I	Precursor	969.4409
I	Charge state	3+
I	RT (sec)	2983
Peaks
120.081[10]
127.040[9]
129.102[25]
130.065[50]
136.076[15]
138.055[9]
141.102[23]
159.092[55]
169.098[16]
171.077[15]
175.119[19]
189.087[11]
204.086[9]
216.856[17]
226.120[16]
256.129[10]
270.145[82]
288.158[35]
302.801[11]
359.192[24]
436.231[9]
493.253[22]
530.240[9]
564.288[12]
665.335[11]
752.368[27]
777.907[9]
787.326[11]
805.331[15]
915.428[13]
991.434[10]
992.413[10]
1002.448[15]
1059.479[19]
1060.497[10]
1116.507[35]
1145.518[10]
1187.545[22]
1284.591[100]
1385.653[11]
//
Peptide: STVAPSSSSGGSSAWTATPAGGSYSTAGFGGR
Confidence: 0.99
Mods: none; Elemental formula: C122H184N36O47; Calculated mass: 2905.3115 Da; Bond coverage: 16 of 31; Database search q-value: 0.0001; Source protein: Allergen, putative (AFUA_3G02940, Q4WF99); Protein positions: 35-66; Observed mass: 2905.301 Da; Specificity: one end was not made by the enzyme
Fragment matches:
120.081,F immonium
136.076,Y immonium
141.102,AP-CO internal
159.092,W immonium
169.098,AP internal
171.077,b2-H2O
175.119,y1
189.087,b2
226.120,PAG internal
256.129,APS internal
270.145,b3-H2O
288.158,b3
359.192,b4
436.231,y4
493.253,y5
530.240,y11++
564.288,y6
665.335,y7
752.368,y8
915.428,y9
1002.448,y10
1059.479,y11
1116.507,y12
1145.518,b14-H2O
1187.545,y13
1284.591,y14
1385.653,y15

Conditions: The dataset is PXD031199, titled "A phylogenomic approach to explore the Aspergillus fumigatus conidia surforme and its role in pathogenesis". Sample conditions: material: conidial surface peptides (trypsin shaving); medium: potato dextrose agar. The protein sample was treated with trypsin for digestion. Instrument = Q Exactive HF.